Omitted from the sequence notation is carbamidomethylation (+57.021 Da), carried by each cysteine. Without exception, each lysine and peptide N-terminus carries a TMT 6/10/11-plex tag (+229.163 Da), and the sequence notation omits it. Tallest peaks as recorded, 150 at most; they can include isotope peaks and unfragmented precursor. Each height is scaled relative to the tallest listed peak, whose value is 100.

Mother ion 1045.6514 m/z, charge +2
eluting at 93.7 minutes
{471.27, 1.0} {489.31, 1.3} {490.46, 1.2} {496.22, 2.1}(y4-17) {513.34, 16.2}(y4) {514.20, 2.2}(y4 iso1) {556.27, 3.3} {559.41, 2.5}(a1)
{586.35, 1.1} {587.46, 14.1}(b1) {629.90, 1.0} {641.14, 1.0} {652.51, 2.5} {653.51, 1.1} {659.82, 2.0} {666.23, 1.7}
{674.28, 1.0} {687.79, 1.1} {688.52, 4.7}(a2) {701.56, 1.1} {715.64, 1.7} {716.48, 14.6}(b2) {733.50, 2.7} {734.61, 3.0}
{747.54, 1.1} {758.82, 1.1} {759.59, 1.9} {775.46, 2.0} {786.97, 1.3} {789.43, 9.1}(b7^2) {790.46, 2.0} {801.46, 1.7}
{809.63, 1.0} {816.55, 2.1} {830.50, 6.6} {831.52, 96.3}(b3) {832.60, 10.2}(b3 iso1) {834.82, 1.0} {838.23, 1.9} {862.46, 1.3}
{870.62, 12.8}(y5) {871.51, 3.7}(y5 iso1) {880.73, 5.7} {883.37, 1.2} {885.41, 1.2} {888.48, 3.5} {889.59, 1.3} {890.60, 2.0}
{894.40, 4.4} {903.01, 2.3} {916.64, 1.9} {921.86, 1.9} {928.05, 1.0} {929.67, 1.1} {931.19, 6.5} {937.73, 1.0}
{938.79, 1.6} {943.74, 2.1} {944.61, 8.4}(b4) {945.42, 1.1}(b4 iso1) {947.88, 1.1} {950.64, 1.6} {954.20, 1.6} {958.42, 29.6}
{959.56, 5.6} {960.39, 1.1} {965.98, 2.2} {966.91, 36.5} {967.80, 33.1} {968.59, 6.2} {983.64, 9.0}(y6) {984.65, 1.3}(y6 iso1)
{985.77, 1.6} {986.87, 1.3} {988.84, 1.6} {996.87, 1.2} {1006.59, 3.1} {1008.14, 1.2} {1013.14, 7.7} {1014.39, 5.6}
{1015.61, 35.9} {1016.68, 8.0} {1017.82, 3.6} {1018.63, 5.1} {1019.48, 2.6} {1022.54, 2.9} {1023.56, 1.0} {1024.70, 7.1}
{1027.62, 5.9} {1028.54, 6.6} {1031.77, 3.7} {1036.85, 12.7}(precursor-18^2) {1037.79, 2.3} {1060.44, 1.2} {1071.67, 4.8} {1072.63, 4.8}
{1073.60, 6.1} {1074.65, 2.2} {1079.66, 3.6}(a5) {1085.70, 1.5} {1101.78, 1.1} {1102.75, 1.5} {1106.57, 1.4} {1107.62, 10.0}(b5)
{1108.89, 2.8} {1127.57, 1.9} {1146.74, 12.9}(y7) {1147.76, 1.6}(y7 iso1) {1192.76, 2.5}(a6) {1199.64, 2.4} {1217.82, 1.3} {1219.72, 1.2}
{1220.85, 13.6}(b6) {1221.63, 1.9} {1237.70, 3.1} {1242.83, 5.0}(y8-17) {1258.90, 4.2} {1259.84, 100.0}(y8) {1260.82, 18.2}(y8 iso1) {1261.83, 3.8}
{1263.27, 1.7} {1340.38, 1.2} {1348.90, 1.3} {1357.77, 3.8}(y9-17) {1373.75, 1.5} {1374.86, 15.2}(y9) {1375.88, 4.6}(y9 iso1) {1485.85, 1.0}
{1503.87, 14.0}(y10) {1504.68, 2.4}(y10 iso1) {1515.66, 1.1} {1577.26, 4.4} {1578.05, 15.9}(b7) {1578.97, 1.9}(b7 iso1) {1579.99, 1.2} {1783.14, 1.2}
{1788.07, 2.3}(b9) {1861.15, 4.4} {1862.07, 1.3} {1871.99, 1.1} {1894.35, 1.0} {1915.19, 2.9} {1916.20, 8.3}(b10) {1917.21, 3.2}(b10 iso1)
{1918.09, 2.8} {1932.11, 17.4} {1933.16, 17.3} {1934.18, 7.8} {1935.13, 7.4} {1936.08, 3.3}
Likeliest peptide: KEDLYLKPIQR (confident, 99%)
Chemical formula: C88[13C]12H167N20[15N]3O24 | Calculated mass: 2089.2868 Da | Intensity explained: 51% | Bonds covered: 9 of 10 | Protein: Elongation factor 2 (EEF2, P13639) | Location: 439-449 | Neutral mass: 2089.288 Da | Order not shown by the fragments: P8-I9

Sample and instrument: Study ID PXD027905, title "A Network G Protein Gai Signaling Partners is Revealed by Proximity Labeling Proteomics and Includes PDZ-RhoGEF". Material from Homo sapiens was analysed. Digestion of the proteins employed trypsin. Tandem mass spectra were obtained on Orbitrap Fusion by means of CID fragmentation. MS2 resolution: low (0.5 m/z tolerance).